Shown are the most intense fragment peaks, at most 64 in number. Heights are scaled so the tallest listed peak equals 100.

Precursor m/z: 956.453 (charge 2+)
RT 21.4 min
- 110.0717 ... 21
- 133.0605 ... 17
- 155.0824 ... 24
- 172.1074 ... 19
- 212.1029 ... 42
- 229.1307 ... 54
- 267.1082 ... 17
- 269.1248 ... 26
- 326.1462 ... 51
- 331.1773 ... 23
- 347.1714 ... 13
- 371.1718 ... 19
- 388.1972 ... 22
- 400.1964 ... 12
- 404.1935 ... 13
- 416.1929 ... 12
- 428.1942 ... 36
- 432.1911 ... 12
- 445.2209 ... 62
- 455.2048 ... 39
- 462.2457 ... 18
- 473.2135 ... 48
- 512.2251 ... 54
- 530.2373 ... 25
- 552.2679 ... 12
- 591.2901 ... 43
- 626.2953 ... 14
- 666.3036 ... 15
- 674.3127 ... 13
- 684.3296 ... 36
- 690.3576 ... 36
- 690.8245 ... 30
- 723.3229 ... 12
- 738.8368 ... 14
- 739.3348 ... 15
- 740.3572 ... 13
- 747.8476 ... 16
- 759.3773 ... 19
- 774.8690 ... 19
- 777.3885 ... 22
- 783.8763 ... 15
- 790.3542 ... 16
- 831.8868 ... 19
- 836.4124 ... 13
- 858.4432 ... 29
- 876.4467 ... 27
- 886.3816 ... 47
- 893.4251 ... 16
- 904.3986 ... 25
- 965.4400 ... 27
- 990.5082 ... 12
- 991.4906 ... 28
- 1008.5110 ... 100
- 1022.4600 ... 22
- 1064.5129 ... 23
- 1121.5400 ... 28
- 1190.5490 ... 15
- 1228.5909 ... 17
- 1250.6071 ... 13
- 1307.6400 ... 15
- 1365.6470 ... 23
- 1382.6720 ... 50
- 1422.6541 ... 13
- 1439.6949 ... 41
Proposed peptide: GGPGGFGPGGYPGGIHEVSVN
P(correct): 0.99
Modifications: none | Bond coverage: 10 of 20 | Precursor neutral mass: 1910.891 Da | Specificity: one end was not made by the enzyme | Order not shown by the fragments: G1-P3, P8-Y11, P12-I15, V18-V20
Labelled peaks:
- 110.0717 ... 21 imm(H)
- 133.0605 ... 17 y1
- 155.0824 ... 24 internal GP
- 172.1074 ... 19 none
- 212.1029 ... 42 b3
- 229.1307 ... 54 none
- 267.1082 ... 17 internal HE
- 269.1248 ... 26 b4
- 326.1462 ... 51 b5
- 331.1773 ... 23 none
- 347.1714 ... 13 none
- 371.1718 ... 19 none
- 388.1972 ... 22 none
- 400.1964 ... 12 none
- 404.1935 ... 13 none
- 416.1929 ... 12 internal PGGFG
- 428.1942 ... 36 none
- 432.1911 ... 12 none
- 445.2209 ... 62 a6
- 455.2048 ... 39 b6-H2O
- 462.2457 ... 18 internal PGGIH
- 473.2135 ... 48 b6
- 512.2251 ... 54 b7-H2O
- 530.2373 ... 25 b7
- 552.2679 ... 12 none
- 591.2901 ... 43 internal PGGIHE
- 626.2953 ... 14 none
- 666.3036 ... 15 b9-H2O
- 674.3127 ... 13 b16-H2O(2+)
- 684.3296 ... 36 y6
- 690.3576 ... 36 none
- 690.8245 ... 30 none
- 723.3229 ... 12 b10-H2O
- 738.8368 ... 14 b17-H2O(2+)
- 739.3348 ... 15 b17-H2O(2+) iso1
- 740.3572 ... 13 none
- 747.8476 ... 16 b17(2+)
- 759.3773 ... 19 none
- 774.8690 ... 19 none
- 777.3885 ... 22 none
- 783.8763 ... 15 none
- 790.3542 ... 16 none
- 831.8868 ... 19 b19-H2O(2+)
- 836.4124 ... 13 none
- 858.4432 ... 29 none
- 876.4467 ... 27 none
- 886.3816 ... 47 b11-H2O
- 893.4251 ... 16 none
- 904.3986 ... 25 b11
- 965.4400 ... 27 none
- 990.5082 ... 12 y10-H2O
- 991.4906 ... 28 y10-NH3
- 1008.5110 ... 100 y10
- 1022.4600 ... 22 none
- 1064.5129 ... 23 none
- 1121.5400 ... 28 none
- 1190.5490 ... 15 none
- 1228.5909 ... 17 b15
- 1250.6071 ... 13 none
- 1307.6400 ... 15 none
- 1365.6470 ... 23 b16
- 1382.6720 ... 50 y14
- 1422.6541 ... 13 y15-NH3
- 1439.6949 ... 41 y15

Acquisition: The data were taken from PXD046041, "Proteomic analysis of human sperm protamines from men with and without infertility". Source organism: Homo sapiens. Sample details: material: sperm; extract: acid-extracted protamines, gel bands of protamine 1 and 2. Proteolysis: chymotrypsin. MS used: Orbitrap Fusion Lumos.